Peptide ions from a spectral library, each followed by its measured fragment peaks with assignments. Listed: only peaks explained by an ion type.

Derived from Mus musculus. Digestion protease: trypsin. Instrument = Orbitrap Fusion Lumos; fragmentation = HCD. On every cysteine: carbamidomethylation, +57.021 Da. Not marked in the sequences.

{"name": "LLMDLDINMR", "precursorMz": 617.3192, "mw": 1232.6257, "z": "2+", "mass_to_charge": [175.119, 199.180, 227.175, 360.158, 420.202, 475.188, 533.287, 648.313, 761.396, 876.423, 1007.463, 1120.548], "y": [551, 7514, 4794, 656, 834, 346, 2370, 2905, 3547, 5903, 9999, 798], "assignment": ["y1", "a2", "b2", "int LMD", "y3", "int MDLD", "y4", "y5", "y6", "y7", "y8", "y9"]}
Reliability: very strong, 99%